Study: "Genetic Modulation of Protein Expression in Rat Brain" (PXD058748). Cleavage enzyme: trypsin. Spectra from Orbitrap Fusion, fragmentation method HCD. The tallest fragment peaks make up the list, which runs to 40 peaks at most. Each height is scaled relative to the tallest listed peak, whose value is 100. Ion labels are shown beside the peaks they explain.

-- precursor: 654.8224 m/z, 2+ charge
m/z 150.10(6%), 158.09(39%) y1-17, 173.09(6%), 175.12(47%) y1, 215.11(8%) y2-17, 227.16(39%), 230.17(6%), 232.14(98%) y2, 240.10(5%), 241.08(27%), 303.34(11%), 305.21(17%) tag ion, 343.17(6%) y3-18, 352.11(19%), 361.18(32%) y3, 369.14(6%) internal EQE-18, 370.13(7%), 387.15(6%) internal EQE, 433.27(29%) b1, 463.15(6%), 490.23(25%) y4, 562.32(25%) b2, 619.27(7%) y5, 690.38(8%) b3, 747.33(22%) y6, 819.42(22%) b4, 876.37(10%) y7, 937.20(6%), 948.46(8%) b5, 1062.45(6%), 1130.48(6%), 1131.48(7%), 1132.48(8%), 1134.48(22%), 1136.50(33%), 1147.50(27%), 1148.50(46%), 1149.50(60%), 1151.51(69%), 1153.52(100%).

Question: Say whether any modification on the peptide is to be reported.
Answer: Yes, it carries a TMTpro tag on the N-terminus.

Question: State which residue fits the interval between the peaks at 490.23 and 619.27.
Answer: The peaks are 129.04 apart, matching glutamate (E) with residue mass 129.04.

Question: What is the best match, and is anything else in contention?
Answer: {"[TMTpro]-QEQEEEGR": "99%"}

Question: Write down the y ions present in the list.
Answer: y1, y2, y3, y4, y5, y6 and y7.

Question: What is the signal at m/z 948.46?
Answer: Identity of m/z 948.46: b5 - the first 5 residues (QEQEE), charge 1+.

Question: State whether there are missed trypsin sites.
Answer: Zero missed sites.

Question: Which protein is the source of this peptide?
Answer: Cytosolic acyl coenzyme A thioester hydrolase (Acot7, Q64559), residues 185 to 192.